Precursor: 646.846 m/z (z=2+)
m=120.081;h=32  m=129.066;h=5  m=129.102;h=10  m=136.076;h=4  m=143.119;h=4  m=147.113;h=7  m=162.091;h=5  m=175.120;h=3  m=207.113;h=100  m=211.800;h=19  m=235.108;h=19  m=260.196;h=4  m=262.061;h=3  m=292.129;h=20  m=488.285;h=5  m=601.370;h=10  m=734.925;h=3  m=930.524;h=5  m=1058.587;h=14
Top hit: SFGADTILNNIK
Certainty: secure
Elemental formula: C57H93N15O19
Share of listed intensity explained: 85%
Bonds covered: 7 of 11
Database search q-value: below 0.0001
Order not fixed by the main ion series: S1-F2, D5-I7
Peaks accounted for: 120.081 (imm. F), 129.066 (int. GA), 129.102 (y1-H2O+), 147.113 (y1+), 207.113 (a2+), 235.108 (b2+), 260.196 (y2+), 292.129 (b3+), 488.285 (y4+), 601.370 (y5+), 930.524 (y8+), 1058.587 (y10+)

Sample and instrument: Organism of origin: Bacillus subtilis subsp. subtilis str. 168. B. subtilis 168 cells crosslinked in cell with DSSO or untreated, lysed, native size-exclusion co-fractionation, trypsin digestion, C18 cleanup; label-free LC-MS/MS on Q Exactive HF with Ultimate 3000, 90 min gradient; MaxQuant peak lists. Sample details: strain: 168. Protease: trypsin.